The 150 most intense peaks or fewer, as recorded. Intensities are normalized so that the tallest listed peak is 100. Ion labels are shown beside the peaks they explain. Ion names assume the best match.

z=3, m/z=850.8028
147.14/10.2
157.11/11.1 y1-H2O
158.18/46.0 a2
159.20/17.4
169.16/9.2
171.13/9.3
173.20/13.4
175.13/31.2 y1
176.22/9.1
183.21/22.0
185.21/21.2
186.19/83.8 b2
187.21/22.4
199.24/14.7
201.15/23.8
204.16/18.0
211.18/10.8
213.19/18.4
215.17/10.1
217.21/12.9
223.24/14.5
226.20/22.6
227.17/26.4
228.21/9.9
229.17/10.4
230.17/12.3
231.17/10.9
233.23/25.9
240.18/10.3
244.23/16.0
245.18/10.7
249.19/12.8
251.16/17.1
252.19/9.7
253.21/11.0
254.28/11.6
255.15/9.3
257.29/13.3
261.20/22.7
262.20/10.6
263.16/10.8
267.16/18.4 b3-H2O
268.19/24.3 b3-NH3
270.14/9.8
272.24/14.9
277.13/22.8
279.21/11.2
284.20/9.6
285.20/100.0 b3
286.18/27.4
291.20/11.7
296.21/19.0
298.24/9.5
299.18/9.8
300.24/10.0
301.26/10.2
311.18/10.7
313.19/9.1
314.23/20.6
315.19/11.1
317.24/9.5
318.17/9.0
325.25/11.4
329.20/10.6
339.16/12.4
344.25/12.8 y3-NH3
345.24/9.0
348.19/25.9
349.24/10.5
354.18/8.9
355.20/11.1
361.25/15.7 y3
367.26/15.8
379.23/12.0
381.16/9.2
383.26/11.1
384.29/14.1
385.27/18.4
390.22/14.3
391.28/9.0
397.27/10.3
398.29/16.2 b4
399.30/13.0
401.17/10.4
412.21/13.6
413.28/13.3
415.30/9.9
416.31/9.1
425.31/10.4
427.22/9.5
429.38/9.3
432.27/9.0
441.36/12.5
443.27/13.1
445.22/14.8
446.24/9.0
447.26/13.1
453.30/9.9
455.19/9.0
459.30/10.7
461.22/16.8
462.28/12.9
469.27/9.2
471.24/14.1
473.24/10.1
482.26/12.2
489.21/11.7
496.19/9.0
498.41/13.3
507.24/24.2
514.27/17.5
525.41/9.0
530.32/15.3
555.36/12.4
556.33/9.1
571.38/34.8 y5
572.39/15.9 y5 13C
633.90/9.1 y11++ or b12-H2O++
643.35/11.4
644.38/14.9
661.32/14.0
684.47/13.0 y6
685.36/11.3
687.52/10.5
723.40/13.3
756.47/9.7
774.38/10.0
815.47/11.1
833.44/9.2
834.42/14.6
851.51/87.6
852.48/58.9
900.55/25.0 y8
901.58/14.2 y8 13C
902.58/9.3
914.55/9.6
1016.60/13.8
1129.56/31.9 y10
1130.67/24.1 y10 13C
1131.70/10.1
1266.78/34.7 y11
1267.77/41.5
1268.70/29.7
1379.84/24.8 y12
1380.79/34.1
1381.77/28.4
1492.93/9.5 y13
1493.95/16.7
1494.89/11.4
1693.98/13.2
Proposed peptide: NAVLFEAISLIIHNDSELPLSVR (98%)
Modifications: none | Formula: C115H188N30O35 | Monoisotopic mass: 2549.3853 Da | Protein match: AP-2 complex subunit alpha (411147, A0A7M7R6R9) | Observed mass: 2549.387 Da | Residues whose order the peaks leave open: N1-A2, F5-L10, N14-D15, S16-E17, P19-L20, S21-V22

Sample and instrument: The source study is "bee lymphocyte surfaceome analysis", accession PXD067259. Species sampled: Apis mellifera. The sample: material: hemocytes; extract: cell-surface tryptic shaving peptides. The proteins were cleaved with trypsin. Which instrument and fragmentation? Orbitrap Exploris 240 and HCD. MS2 resolution: low (0.5 m/z tolerance).